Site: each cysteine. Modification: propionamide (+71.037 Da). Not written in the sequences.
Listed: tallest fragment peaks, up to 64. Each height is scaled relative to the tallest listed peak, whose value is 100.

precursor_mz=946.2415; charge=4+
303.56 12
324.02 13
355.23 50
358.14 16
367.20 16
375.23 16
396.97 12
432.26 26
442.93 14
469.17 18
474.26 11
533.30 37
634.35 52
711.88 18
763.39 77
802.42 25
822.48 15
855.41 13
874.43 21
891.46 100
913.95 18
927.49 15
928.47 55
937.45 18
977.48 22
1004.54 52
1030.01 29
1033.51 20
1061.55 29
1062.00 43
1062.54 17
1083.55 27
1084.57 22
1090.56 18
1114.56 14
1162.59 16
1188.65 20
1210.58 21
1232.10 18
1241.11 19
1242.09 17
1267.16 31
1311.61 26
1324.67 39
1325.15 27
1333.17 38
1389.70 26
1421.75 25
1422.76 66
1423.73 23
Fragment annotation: {"375.23": "y3+", "432.26": "y4+", "533.30": "y5+", "634.35": "y6+", "763.39": "y7+", "891.46": "y8+", "1004.54": "y9+", "1188.65": "y11+", "1267.16": "y23++", "1061.55": "y29+++", "1241.11": "b22++", "1333.17": "b24++", "1389.70": "b25++", "874.43": "y8-NH3+", "469.17": "b4-H2O+", "1232.10": "b22-H2O++", "1324.67": "b24-NH3++", "355.23": "int(QIL)", "358.14": "int(NDQ)"}
Match: ENDQILAINHTPLDQNISHQQAIALLQETTGSLR, probability 90%
Mods: none
Chemical formula: C161H265N49O56
Precursor error: -0.7 ppm
Matched intensity: 50%
Bond coverage: 12 of 33
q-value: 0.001
Neutral mass: 3780.937 Da

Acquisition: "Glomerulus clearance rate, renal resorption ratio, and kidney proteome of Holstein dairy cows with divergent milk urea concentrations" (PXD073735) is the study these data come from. Taxonomy: Bos taurus. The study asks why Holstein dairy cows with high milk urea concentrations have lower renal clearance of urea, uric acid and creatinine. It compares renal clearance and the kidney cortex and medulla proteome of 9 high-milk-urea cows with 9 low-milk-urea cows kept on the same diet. The protease used was trypsin. Mass spectrometer: Q Exactive HF.